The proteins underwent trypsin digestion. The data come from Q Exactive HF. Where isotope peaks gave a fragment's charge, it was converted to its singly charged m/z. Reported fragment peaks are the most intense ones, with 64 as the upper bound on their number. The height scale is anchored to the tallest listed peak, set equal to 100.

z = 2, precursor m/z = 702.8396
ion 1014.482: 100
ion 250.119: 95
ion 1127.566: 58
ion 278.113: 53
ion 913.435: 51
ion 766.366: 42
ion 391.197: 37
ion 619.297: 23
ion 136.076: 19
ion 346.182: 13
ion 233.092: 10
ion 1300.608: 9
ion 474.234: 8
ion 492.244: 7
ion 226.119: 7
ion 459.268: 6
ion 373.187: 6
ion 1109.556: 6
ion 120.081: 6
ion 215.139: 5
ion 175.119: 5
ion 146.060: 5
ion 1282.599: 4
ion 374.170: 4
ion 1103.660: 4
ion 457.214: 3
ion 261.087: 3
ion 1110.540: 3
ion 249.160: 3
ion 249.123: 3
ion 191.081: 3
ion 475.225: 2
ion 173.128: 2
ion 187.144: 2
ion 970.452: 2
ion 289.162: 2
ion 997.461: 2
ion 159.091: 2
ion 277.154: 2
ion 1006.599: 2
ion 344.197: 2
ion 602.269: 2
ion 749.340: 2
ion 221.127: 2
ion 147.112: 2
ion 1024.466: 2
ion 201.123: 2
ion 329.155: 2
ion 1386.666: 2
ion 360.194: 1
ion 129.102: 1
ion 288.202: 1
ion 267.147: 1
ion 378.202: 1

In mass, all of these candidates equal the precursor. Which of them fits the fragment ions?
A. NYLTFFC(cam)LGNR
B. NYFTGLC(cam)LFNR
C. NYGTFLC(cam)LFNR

It's A: NYLTFFC(cam)LGNR.

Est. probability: 0.99
Peak assignments:
ion	m/z
y1+	175.119
y2+	289.162
y3+	346.182
y4+	459.268
y5+	619.297
y6+	766.366
y7+	913.435
y8+	1014.482
y9+	1127.566
b2+	278.113
b3+	391.197
b4+	492.244
y3-NH3+	329.155
y5-NH3+	602.269
y6-NH3+	749.340
y8-NH3+	997.461
y9-H2O+	1109.556
y9-NH3+	1110.540
b2-NH3+	261.087
b3-H2O+	373.187
b3-NH3+	374.170
b4-H2O+	474.234
a2+	250.119
int(LT-CO)	187.144
int(LT)	215.139
int(TF-CO)	221.127
int(TF)	249.123
int(YL-CO)	249.160
int(YL)	277.154
int(YLT-H2O)	360.194
int(YLT)	378.202
F immonium	120.081
Y immonium	136.076